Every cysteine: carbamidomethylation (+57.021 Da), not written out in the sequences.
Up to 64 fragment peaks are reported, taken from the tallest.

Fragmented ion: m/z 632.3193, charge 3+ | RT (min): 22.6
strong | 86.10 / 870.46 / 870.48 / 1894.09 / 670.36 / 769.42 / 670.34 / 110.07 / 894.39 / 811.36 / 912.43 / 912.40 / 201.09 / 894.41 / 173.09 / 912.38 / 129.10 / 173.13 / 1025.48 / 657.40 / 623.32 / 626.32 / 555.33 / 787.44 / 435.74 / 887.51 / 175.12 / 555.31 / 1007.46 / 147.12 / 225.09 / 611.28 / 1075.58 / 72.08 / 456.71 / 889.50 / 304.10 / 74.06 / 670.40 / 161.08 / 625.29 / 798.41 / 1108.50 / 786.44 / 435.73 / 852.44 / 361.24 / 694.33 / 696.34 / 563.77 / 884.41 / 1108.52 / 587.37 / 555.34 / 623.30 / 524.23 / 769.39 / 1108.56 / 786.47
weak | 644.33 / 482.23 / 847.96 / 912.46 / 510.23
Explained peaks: 147.12 [y1 +K], 361.24 [y3 +TI], 555.33 [y5 +GH], 670.34 [y6 +D], 769.42 [y7 +V], 870.46 [y8 +T], 435.74 [y8 2+], 798.41 [y15 2+], 912.46 [y17 2+ +EV], 201.09 [b2 +AE], 625.29 [b6], 696.34 [b7 +A], 811.36 [b8 +D], 912.40 [b9 +T], 456.71 [b9 2+], 1025.48 [b10 +I], 563.77 [b11 2+ +T], 894.39 [b9-H2O], 1108.52 [b11-H2O], 173.09 [a2], 884.41 [a9], 626.32 [parent-H2O 3+], 72.08 [V immonium], 86.10 [L/I immonium], 110.07 [H immonium]
Best match: AEVSHTADTITVDGHTIK
Match probability: 99%
Modified residues: none
Molecular formula: C80H131N23O30
Mass error: -3.8 ppm
Share of listed intensity explained: 49%
Bond coverage: 13 of 17
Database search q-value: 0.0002
Precursor neutral mass: 1893.936 Da
Order not fixed by the main ion series: S4-T6, G14-H15, T16-I17

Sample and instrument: This one is from Streptomyces globisporus. Sample details: material: mycelium; setting: rhizosphere isolate of wild medicinal plants; medium: ISP-4 broth; time: 3 days growth; extract: intracellular proteins, tryptic digest. Peptides were produced with trypsin as the protease. Measured on TripleTOF 5600.